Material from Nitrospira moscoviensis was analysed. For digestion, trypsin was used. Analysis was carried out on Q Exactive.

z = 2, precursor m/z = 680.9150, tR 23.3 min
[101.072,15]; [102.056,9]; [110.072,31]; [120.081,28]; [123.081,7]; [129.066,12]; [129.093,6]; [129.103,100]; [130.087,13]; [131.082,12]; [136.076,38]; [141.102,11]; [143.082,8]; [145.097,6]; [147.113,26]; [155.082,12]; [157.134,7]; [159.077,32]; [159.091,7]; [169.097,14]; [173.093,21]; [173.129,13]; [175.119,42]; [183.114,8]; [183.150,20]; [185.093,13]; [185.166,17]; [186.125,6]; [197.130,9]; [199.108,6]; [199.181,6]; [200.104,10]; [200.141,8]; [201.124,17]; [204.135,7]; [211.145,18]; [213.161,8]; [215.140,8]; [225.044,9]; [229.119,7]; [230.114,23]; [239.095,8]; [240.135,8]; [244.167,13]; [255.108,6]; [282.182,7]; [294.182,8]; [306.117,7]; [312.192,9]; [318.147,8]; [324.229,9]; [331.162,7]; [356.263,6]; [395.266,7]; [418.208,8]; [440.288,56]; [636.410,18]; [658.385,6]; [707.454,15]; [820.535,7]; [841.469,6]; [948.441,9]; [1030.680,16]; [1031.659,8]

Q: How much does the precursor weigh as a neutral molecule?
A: The value is 1359.815 Da, the product of (m/z − 1.00728) and 2.

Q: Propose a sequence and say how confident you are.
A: SAATPLLAPVPPVK
Estimated probability: 0.99

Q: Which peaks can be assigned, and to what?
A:
129.10 → y1-H2O
130.09 → y1-NH3
131.08 → a2
147.11 → y1
159.08 → b2
230.11 → b3
282.18 → int(LAP)
294.18 → int(PVP)
312.19 → int(TPL)
324.23 → int(PLL)
331.16 → b4
395.27 → int(PLLA)
440.29 → y4
636.41 → y6
707.45 → y7
820.54 → y8
1030.68 → y10

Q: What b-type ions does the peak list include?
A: b2, b3 and b4.

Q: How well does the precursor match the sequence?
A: Since the calculated m/z is 680.9136, the error works out to +2.1 ppm.

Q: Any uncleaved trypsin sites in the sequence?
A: Count: 0.